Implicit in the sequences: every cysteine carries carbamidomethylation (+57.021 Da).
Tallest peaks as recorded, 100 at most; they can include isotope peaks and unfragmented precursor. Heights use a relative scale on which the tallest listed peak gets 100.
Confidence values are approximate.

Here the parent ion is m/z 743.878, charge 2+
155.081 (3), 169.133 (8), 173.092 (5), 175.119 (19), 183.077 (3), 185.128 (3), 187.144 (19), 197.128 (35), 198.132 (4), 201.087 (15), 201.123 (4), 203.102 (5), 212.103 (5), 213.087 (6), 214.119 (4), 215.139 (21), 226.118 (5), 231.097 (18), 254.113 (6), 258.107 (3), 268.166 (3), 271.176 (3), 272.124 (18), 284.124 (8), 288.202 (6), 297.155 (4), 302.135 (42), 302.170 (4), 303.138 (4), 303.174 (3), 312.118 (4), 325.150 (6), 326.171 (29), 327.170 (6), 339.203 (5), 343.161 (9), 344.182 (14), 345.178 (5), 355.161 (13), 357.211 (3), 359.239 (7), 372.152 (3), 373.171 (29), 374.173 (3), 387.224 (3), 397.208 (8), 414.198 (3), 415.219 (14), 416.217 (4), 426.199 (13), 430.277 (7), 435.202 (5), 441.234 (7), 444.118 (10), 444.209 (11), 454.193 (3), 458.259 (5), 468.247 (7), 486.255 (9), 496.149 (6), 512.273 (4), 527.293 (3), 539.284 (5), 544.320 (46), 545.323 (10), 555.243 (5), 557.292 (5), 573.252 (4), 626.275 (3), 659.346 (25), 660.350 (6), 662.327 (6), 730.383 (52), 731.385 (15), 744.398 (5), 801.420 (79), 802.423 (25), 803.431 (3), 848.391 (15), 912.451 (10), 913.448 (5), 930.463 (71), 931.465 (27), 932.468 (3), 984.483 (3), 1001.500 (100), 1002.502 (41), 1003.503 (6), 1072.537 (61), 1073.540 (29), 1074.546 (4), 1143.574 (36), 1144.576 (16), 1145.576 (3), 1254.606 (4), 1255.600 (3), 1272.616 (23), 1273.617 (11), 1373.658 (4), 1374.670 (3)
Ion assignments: 175.119 -> y1+ +R, 288.202 -> y2+ +L, 359.239 -> y3+ +A, 430.277 -> y4+ +A, 544.320 -> y5+ +N, 659.346 -> y6+ +D, 730.383 -> y7+ +A, 801.420 -> y8+ +A, 930.463 -> y9+ +E, 1001.500 -> y10+ +A, 1072.537 -> y11+ +A, 1143.574 -> y12+ +A, 1272.616 -> y13+ +E, 1373.658 -> y14+ +T, 215.139 -> b2+ +IT, 344.182 -> b3+ +E, 415.219 -> b4+ +A, 486.255 -> b5+ +A, 557.292 -> b6+ +A, 271.176 -> y2-NH3+, 527.293 -> y5-NH3+, 912.451 -> y9-H2O+, 1254.606 -> y13-H2O+, 197.128 -> b2-H2O+, 326.171 -> b3-H2O+, 397.208 -> b4-H2O+, 468.247 -> b5-H2O+, 539.284 -> b6-H2O+, 187.144 -> a2+, 387.224 -> a4+, 458.259 -> a5+, 173.092 -> internal EA-CO, 183.077 -> internal EA-H2O, 185.128 -> internal AL, 201.087 -> internal EA, 203.102 -> internal TE-CO, 213.087 -> internal TE-H2O, 214.119 -> internal AAA, 231.097 -> internal TE, 254.113 -> internal EAA-H2O, 258.107 -> internal AAD, 272.124 -> internal EAA, 284.124 -> internal TEA-H2O, 302.135 -> internal TEA, 343.161 -> internal EAAA, 372.152 -> internal AADN, 373.171 -> internal TEAA, 198.132 -> b2-H2O+ M+1, 303.138 -> internal TEA M+1, 374.173 -> internal TEAA M+1, 545.323 -> y5+ M+1, 660.350 -> y6+ M+1, 731.385 -> y7+ M+1, 802.423 -> y8+ M+1, 803.431 -> y8+ M+2, 913.448 -> y9-H2O+ M+1, 931.465 -> y9+ M+1, 932.468 -> y9+ M+2, 1002.502 -> y10+ M+1, 1003.503 -> y10+ M+2, 1073.540 -> y11+ M+1, 1074.546 -> y11+ M+2, 1144.576 -> y12+ M+1, 1145.576 -> y12+ M+2, 1255.600 -> y13-H2O+ M+1, 1273.617 -> y13+ M+1, 1374.670 -> y14+ M+1
Candidate: ITEAAAEAADNAALR (99%)
Monoisotopic mass: 1485.7423 Da | Explained intensity: 86% | Species: Ruegeria pomeroyi

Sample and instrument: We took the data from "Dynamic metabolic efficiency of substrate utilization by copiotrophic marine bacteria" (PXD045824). Organisms in this study: Alteromonas macleodii and Ruegeria pomeroyi DSS-3. Sample conditions: strain: DSS-3; material: cells; medium: acetate. enzyme=trypsin. Tandem mass spectra were obtained on Orbitrap Fusion.